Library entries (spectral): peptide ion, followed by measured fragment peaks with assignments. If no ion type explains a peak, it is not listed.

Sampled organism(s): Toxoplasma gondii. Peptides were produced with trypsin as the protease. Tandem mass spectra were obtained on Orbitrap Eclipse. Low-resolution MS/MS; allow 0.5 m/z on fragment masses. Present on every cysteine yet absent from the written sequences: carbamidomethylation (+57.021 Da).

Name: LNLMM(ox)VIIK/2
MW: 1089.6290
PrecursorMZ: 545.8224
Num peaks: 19
130.05 23 y1-NH3
147.13 30 y1
211.11 32 b2-NH3
228.12 100 b2
243.19 12 y2-NH3
260.16 24 y2
341.29 12 b3
373.32 19 y3
472.38 52 y4
473.33 20 y4+i
619.45 45 y5
733.47 15 y6-NH3
750.49 69 y6
751.50 16 y6+i
863.58 66 y7
864.60 31 y7+i
960.58 14 y8-NH3
977.60 27 y8
978.64 16 y8+i
How sure: very likely, 90%
Runners-up: LNLM(ox)MVIIK, long shot, 10%

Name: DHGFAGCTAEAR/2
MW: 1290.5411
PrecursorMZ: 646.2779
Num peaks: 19
120.10 14 imm(F)
175.15 32 y1
225.08 18 a2
246.14 12 y2
253.13 59 b2
310.17 17 b3
375.24 11 y3
457.28 16 b4
528.37 12 b5
547.28 11 y5
589.02 33 y11^2
637.54 61 parent-H2O^2
707.41 11 y6
764.42 31 y7
835.47 49 y8
836.44 17 y8+i
982.59 28 y9
1039.55 100 y10
1040.53 51 y10+i
How sure: near certain, 99%

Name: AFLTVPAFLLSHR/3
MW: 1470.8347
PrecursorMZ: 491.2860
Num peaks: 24
120.15 72 imm(F)
191.15 62 a2
201.19 5 b2-H2O
219.11 25 b2
312.26 4 y2
332.21 3 b3
386.71 5 y6^2
399.23 17 y3
400.23 4 y3+i
422.52 6 y7^2
471.04 100 y8^2
512.33 26 y4
513.33 9 y4+i
520.54 10 y9^2
625.47 18 y5
626.49 8 y5+i
772.51 25 y6
773.50 14 y6+i
843.56 15 y7
844.56 9 y7+i
940.64 61 y8
941.62 41 y8+i
1039.72 3 y9
1040.68 2 y9+i
How sure: near certain, 99%